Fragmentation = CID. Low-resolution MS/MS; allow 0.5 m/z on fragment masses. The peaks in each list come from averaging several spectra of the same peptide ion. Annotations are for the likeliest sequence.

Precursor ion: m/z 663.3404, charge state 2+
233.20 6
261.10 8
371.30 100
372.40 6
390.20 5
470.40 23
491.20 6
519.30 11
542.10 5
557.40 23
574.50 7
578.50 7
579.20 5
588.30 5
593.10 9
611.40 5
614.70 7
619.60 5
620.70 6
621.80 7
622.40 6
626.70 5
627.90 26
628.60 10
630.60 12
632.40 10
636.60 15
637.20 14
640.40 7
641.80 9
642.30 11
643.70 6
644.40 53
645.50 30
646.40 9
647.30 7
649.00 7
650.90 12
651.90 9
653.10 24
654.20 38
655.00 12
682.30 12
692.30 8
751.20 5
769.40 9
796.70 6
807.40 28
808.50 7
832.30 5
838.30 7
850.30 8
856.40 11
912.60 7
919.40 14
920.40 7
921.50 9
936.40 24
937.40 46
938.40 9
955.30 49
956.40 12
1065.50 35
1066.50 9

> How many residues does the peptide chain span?
11 residues in total.

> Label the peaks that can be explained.
- y3, 371.30
- y4, 470.40
- y5, 557.40
- y6, 644.40
- y7, 807.40
- y8, 936.40
- y9, 1065.50
- b2, 261.10
- b3, 390.20
- b4, 519.30
- b5, 682.30
- b6, 769.40
- b7, 856.40
- b8, 955.30
- b7-H2O, 838.30
- b8-H2O, 937.40
- a2, 233.20
- a4, 491.20
- precursor-H2O^2, 654.20
- y3 iso1, 372.40
- y7 iso1, 808.50
- b8-H2O iso1, 938.40
- b8 iso1, 956.40
- y9 iso1, 1066.50

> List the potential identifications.
1. FLEEYSSVPVR (confidence 99%)

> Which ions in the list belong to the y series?
y3, y4, y5, y6, y7, y8 and y9.

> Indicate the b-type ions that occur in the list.
b2, b3, b4, b5, b6, b7 and b8.

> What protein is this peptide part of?
Twinfilin (twf1, O94399), residues 16 to 26.

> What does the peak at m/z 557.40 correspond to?
For m/z 557.40, the assignment is y5: the last 5 residues (SVPVR), charge 1+.